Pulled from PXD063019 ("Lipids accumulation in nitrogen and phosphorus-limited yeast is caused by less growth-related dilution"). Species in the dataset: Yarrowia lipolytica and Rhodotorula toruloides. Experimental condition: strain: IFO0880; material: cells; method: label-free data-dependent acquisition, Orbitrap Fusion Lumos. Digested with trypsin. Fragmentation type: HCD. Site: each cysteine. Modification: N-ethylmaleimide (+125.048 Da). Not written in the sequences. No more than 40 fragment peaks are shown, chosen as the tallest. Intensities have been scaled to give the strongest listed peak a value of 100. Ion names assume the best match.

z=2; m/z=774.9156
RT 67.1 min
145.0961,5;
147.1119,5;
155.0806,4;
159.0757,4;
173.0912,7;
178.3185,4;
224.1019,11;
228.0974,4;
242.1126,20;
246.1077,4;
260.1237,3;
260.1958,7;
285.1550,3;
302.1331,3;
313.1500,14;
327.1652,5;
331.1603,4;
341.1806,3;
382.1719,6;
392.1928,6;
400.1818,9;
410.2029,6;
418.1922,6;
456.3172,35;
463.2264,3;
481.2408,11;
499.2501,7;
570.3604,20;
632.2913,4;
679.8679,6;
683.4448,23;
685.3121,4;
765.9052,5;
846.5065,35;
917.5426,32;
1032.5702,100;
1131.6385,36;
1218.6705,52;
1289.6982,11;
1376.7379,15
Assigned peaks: 145.10 -> a2; 147.11 -> y1; 155.08 -> b2-18; 159.08 -> internal SA; 173.09 -> b2; 228.10 -> internal SAS-18; 242.11 -> b3-18; 246.11 -> internal SAS; 260.12 -> b3; 260.20 -> y2; 302.13 -> internal SVD; 313.15 -> b4-18; 331.16 -> b4; 400.18 -> b5-18; 418.19 -> b5; 456.32 -> y4; 499.25 -> b6-18; 570.36 -> y5; 632.29 -> b7; 679.87 -> y13-18(2+); 683.44 -> y6; 685.31 -> b8-18; 765.91 -> precursor-18(2+); 846.51 -> y7; 917.54 -> y8; 1032.57 -> y9; 1131.64 -> y10; 1218.67 -> y11; 1289.70 -> y12; 1376.74 -> y13
Proposed sequence: ATSASVDAYLNPVLK
How sure: 99%
PTMs: none
Precursor error: -1.9 ppm